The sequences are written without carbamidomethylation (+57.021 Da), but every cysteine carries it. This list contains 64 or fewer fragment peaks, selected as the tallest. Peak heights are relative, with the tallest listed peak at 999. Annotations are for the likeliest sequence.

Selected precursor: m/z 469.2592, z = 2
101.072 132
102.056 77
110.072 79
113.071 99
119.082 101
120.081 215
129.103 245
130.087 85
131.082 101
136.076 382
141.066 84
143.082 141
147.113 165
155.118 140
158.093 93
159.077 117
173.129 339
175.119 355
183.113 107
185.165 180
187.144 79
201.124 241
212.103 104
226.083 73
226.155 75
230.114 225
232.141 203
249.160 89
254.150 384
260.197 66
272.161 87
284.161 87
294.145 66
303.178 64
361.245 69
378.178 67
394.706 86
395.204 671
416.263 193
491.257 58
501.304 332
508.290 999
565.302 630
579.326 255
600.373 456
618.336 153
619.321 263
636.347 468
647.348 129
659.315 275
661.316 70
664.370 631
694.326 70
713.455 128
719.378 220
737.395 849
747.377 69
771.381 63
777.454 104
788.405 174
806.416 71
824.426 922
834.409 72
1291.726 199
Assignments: Imm-Q 101.072 | Imm-Y 136.076 | y1-NH3 158.093 | a2 173.129 | y1 175.119 | b2-H2O 183.113 | b2 201.124 | internal TQ-H2O 212.103 | internal TQ 230.114 | y2 232.141 | b3-H2O 284.161 | y3-NH3 378.178 | y3 395.204 | y4 508.290 | y5-NH3 619.321 | y5 636.347 | y6-H2O 719.378 | y6 737.395 | y7-H2O 806.416 | y7 824.426
Proposed peptide: LSTQLYGR
ID confidence: very high
Monoisotopic mass: 936.5029 Da | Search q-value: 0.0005 | Source protein: Sodium stibogluconate resistance protein (Tb07.27E10.660, Q57ZF5)

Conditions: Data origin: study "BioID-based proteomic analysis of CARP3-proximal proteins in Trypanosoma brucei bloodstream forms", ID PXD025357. Species sampled: Trypanosoma brucei. Recorded for this sample: material: cells; time: bloodstream form. Protease: trypsin. Which instrument? Q Exactive. Peaks come from MaxQuant's processed lists, in which most multiply charged fragments are given as 1+.